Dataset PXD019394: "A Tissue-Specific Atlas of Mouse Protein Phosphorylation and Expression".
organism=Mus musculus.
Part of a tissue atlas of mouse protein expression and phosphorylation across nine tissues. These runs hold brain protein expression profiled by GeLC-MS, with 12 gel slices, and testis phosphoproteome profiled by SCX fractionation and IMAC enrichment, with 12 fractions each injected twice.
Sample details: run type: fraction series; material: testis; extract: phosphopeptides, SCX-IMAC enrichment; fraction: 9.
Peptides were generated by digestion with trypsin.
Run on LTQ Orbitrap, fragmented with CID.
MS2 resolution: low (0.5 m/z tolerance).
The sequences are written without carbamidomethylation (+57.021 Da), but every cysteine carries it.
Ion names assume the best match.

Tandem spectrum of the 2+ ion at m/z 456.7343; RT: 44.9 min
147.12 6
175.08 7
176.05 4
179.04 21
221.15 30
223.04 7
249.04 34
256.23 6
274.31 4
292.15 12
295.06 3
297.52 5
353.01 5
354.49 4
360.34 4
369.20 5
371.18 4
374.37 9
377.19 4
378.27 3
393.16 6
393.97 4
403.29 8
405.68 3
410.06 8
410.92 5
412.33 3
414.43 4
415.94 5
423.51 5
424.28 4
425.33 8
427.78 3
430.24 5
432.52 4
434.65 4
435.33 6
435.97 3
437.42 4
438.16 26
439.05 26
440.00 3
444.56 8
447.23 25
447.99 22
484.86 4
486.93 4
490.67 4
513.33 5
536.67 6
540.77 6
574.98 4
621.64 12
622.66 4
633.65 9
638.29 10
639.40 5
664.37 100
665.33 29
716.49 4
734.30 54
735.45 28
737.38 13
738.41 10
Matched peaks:
mz,ion
175.08,y1
221.15,a2
249.04,b2
274.31,y2
377.19,b3
403.29,y3-H2O
664.37,y5
665.33,y5 iso1
Proposed sequence: TM[Oxidation]KDFVR (confidence 0.85)
Monoisotopic mass: 911.4535 Da
Precursor error: +0.6 ppm
Bonds covered: 4 of 6
From protein: Tectonin beta-propeller repeat-containing protein 1 (Tecpr1, Q80VP0)
Residues: 909-915
Species: Mus musculus
Precursor neutral mass: 911.454 Da
Stretches of unproven order: T1-M2, D4-F5